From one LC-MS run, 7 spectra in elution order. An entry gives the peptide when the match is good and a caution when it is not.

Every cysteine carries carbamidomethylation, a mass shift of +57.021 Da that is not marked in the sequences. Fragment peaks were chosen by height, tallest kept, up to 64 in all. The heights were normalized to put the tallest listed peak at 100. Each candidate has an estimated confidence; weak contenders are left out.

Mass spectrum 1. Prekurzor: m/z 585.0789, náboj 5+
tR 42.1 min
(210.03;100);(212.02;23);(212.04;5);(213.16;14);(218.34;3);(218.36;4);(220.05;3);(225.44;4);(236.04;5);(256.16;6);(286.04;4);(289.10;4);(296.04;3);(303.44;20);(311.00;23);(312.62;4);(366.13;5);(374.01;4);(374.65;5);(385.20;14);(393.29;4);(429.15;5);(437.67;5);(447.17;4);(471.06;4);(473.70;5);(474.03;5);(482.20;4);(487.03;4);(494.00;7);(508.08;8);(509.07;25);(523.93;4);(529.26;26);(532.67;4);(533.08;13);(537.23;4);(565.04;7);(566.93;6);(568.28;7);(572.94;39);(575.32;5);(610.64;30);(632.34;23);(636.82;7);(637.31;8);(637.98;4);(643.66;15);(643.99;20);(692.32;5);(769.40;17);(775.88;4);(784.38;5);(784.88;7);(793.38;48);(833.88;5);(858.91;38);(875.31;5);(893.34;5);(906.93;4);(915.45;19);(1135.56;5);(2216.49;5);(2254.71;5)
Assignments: 213.16: int(VL), 256.16: int(GVV), 289.10: b_2, 366.13: b_6-17(2+), 374.65: b_6(2+), 385.20: y_9(2+), 437.67: b_8-18(2+), 529.26: y_16(3+), 537.23: b_10-17(2+), 568.28: y_12(2+), 572.94: y_17(3+), 575.32: y_7, 610.64: y_18(3+), 632.34: y_8, 636.82: y_13(2+), 637.31: y_13(2+) M+1, 643.66: y_19(3+), 643.99: y_19(3+) M+1, 692.32: y_14-17(2+), 769.40: y_9, 784.38: y_16-18(2+), 784.88: y_16-17(2+), 793.38: y_16(2+), 858.91: y_17(2+), 875.31: b_8-17, 906.93: y_18-17(2+), 915.45: y_18(2+), 1135.56: y_12
Assignment: CQKCNGSGVVLMGQQHTHQHGGAGGSVK isolated at M+2
Estimated confidence: more likely than not, 70%
Alternative assignments: CQKCN(+0.98)GSGVVLMGQQHTHQHGGAGGSVK isolated at M+1 (less likely, 20%)
Protein: Uncharacterized protein, isoform A (Dvir\GJ15143, B4LQS8)

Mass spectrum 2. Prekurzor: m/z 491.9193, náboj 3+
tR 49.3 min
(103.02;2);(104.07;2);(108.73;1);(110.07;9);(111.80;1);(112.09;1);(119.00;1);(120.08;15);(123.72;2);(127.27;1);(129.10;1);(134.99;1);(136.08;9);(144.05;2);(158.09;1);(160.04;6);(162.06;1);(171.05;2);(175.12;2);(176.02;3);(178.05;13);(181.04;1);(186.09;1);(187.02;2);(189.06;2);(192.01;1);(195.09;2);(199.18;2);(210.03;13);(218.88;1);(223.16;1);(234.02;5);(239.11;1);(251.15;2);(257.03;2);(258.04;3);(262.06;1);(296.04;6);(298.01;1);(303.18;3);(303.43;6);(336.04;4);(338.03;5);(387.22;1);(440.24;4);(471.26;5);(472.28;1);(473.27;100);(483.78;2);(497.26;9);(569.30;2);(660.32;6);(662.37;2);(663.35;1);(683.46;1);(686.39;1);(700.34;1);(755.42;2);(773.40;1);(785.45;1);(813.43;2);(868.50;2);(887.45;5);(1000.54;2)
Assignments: 110.07: immonium H, 112.09: immonium R-17, 120.08: immonium F, 136.08: immonium Y, 158.09: y_1-17, 175.12: y_1, 303.18: y_2, 440.24: y_3, 497.26: y_4, 569.30: y_9(2+), 660.32: y_5, 700.34: b_6, 813.43: b_7, 887.45: y_7, 1000.54: y_8
Assignment: FSTHLNLYGHQR isolated at M+1
Estimated confidence: almost certain, 99%
Modifications: none | Monoisotopic mass: 1471.7320 Da | Protein: Nuclear pore complex protein Nup153 (Dvir\GJ14813, B4MEH1)

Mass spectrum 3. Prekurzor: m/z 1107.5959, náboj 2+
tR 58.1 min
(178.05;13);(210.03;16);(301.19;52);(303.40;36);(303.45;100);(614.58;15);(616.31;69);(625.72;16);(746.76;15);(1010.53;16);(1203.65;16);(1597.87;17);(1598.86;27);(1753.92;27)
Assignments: 301.19: y_3, 616.31: y_6, 1010.53: b_9, 1203.65: y_11, 1597.87: b_14, 1598.86: b_14 M+1, 1753.92: y_16
Assignment: FAIKPQSTHPYTLIPMSPGK isolated at M+1
Estimated confidence: about even, 60%
Alternative assignments: something else (about even, 40%)

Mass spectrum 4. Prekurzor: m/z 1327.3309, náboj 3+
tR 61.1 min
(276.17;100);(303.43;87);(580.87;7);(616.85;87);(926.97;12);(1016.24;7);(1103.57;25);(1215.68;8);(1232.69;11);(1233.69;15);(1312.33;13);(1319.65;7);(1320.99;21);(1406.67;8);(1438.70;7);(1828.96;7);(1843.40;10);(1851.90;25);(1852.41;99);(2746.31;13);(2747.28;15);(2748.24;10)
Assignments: 276.17: y_2, 616.85: b_10(2+), 1103.57: y_10, 1215.68: b_10-17, 1232.69: b_10, 1233.69: b_10 M+1, 1319.65: y_12, 1320.99: prec-17(3+), 1406.67: y_13, 1843.40: b_32-17(2+), 1851.90: b_32(2+), 1852.41: b_32(2+) M+1, 2746.31: b_23
Assignment: RRHAQLLLEDVPEEQLQQQMESSEPVVTSQTDTR isolated at M+2
Estimated confidence: about even, 55%
Alternative assignments: something else (about even, 45%)

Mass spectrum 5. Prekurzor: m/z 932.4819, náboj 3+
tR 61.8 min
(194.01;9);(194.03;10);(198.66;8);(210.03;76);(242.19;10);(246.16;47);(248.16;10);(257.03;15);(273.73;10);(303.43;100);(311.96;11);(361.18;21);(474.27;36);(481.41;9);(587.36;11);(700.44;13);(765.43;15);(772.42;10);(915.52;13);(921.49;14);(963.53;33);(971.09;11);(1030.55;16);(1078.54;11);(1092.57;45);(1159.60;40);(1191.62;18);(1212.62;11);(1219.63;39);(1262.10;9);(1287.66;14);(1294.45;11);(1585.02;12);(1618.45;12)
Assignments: 246.16: y_2, 361.18: y_3, 474.27: y_4, 587.36: y_5, 700.44: y_6, 915.52: y_8, 963.53: b_9, 1030.55: y_9, 1092.57: b_10, 1159.60: y_10, 1191.62: b_11, 1287.66: y_11
Assignment: LLAHNTALEEVSTQQEDSQLLLDAR isolated at M+1
Estimated confidence: almost certain, 99%
Modifications: none | Monoisotopic mass: 2793.4145 Da | Protein: Uncharacterized protein, isoform A (Dvir\GJ17334, B4LUL4)

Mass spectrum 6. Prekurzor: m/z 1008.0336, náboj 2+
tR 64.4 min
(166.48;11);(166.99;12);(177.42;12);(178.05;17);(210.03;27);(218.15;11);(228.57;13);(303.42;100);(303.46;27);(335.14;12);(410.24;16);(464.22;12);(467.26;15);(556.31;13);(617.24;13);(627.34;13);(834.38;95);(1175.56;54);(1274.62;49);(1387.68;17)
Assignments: 218.15: y_2, 464.22: y_4, 467.26: b_5-18, 556.31: b_6, 617.24: int(PMAAMD), 627.34: b_7, 834.38: y_8, 1175.56: y_12, 1274.62: y_13
Assignment: LAQTAAAIVGNGLPMAAMDAK isolated at M+1
Estimated confidence: highly likely, 90%
Modifications: none | Monoisotopic mass: 2013.0387 Da | Protein: RNA methyltransferase (Dvir\GJ21451, B4LIM1)

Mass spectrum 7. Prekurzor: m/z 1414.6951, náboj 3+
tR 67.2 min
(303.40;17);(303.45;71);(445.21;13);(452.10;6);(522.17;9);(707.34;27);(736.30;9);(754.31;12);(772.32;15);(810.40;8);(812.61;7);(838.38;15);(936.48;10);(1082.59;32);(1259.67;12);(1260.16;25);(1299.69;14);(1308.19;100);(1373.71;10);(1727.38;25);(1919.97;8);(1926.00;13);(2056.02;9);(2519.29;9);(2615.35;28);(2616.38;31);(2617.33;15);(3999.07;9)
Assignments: 707.34: int(PEFAYV), 772.32: b_8-17, 1082.59: y_10, 1259.67: y_24(2+), 1260.16: y_24(2+) M+1, 1299.69: y_25-17(2+), 1308.19: y_25(2+), 1373.71: y_26(2+), 1926.00: y_18, 2615.35: y_25
Assignment: SNDGNTSIPEFAYVMPPPAVVEPTLESQSTPSPTEQPAKK isolated at M+1
Estimated confidence: about even, 45%
Alternative assignments: SN(+0.98)DGNTSIPEFAYVMPPPAVVEPTLESQSTPSPTEQPAKK (less likely, 5%); SNDGN(+0.98)TSIPEFAYVMPPPAVVEPTLESQSTPSPTEQPAKK (less likely, 5%); something else (about even, 45%)

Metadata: Organism of origin: Drosophila virilis. Sample details: treatment: FLAG pull-down of MSL2vir-FLAG; extract: anti-FLAG affinity purification, on-bead tryptic digest. enzyme=trypsin. Instrument: Q Exactive HF; fragmentation: HCD.